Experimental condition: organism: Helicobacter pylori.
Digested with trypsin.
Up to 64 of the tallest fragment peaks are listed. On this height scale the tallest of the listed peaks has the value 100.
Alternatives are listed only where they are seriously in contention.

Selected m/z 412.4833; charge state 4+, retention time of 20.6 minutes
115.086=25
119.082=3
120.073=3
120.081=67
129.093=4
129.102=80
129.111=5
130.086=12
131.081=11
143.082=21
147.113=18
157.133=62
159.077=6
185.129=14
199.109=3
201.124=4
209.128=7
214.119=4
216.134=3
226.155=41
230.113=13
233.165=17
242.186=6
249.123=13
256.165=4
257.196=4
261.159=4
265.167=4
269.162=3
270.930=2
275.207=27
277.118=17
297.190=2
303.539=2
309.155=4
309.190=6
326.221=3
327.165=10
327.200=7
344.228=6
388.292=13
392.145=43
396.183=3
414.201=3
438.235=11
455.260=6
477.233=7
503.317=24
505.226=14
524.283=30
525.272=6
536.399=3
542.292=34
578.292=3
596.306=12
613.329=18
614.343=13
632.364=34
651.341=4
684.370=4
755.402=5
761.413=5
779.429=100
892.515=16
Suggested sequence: KPTQSAAAIFEDIKK
Match probability: 99%
Elemental formula: C74H123N19O23
Calculated monoisotopic mass: 1645.9039 Da
Mass error: +0.1 ppm
Labelled peaks: 779.429 [y6], 129.102 [y1-H2O], 120.081 [immonium F], 157.133 [AI-CO internal], 392.145 [FED internal], 226.155 [b2], 542.292 [b5], 632.364 [y5], 524.283 [b5-H2O], 275.207 [y2], 115.086 [AA-CO internal], 503.317 [y4], 143.082 [AA internal], 613.329 [b6], 147.113 [y1], 233.165 [IF-CO internal], 277.118 [FE internal], 892.515 [y7], 505.226 [IFED internal], 185.129 [AI internal], 249.123 [FE-CO internal], 230.113 [TQ internal], 388.292 [y3], 596.306 [b6-NH3], 130.086 [y1-NH3], 131.081 [SA-CO internal], 438.235 [b4-NH3], 327.165 [PTQ internal], 327.200 [b3], 209.128 [b2-NH3], 455.260 [b4], 309.190 [b3-H2O], 242.186 [IK internal], 159.077 [SA internal], 525.272 [b5-NH3], 755.402 [b8], 761.413 [y6-H2O], 256.165 [AAI internal], 214.119 [AAA internal], 257.196 [y2-H2O], 309.155 [PTQ-H2O internal], 261.159 [IF internal], 684.370 [b7], 199.109 [PT internal], 414.201 [PTQS internal]